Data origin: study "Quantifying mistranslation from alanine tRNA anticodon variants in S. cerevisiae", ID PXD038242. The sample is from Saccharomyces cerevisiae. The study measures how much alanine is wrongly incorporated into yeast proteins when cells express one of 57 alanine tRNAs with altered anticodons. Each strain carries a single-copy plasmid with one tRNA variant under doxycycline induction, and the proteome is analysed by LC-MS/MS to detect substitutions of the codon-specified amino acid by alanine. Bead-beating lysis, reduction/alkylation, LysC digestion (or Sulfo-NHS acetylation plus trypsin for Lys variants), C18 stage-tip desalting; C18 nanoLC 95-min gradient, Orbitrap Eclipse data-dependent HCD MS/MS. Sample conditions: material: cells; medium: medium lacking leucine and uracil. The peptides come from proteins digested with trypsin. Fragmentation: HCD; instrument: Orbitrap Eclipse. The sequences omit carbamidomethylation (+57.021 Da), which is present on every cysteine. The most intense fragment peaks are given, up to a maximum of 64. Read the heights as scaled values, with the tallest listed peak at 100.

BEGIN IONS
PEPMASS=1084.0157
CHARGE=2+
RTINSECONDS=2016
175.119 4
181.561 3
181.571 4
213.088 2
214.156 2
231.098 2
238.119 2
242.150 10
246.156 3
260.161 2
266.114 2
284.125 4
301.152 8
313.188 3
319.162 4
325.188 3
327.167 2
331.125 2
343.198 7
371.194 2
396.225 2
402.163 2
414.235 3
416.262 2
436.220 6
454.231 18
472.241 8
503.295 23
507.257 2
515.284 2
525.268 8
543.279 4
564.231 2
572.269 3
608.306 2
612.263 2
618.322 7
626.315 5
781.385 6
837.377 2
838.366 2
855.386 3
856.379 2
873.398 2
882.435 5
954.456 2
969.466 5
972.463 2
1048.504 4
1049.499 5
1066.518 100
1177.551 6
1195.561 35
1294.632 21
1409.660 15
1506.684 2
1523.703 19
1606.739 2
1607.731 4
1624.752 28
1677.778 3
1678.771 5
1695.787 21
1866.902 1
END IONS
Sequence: ETAK(+42.01)ATNDVEPSTYDSK(+42.01)AR
Probability: 90%
Monoisotopic mass: 2166.0077 Da
Share of listed intensity explained: 89%
Cleavages seen: 16 of 18
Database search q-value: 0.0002
Measured neutral mass: 2166.017 Da
Order not fixed by the main ion series: E1-T2, A3-K4
Fragment assignments: {"175.119": "y_1+", "246.156": "y_2+", "416.262": "y_3+", "503.295": "y_4+", "618.322": "y_5+", "781.385": "y_6+", "882.435": "y_7+", "969.466": "y_8+", "1066.518": "y_9+", "1195.561": "y_10+", "1294.632": "y_11+", "1409.660": "y_12+", "1523.703": "y_13+", "1624.752": "y_14+", "1695.787": "y_15+", "231.098": "b_2+", "472.241": "b_4+", "543.279": "b_5+", "873.398": "b_8+", "972.463": "b_9+", "1048.504": "y_9-H2O+", "1049.499": "y_9-NH3+", "1177.551": "y_10-H2O+", "1506.684": "y_13-NH3+", "1606.739": "y_14-H2O+", "1607.731": "y_14-NH3+", "1677.778": "y_15-H2O+", "1678.771": "y_15-NH3+", "213.088": "b_2-H2O+", "284.125": "b_3-H2O+", "454.231": "b_4-H2O+", "525.268": "b_5-H2O+", "626.315": "b_6-H2O+", "855.386": "b_8-H2O+", "856.379": "b_8-NH3+", "954.456": "b_9-H2O+", "515.284": "a_5+", "214.156": "internal AK(+42.01)-CO", "242.150": "internal AK(+42.01)", "313.188": "internal AK(+42.01)A", "325.188": "internal TAK(+42.01)-H2O", "331.125": "internal TND", "343.198": "internal TAK(+42.01)", "402.163": "internal ATND", "414.235": "internal TAK(+42.01)A", "564.231": "internal PSTYD"}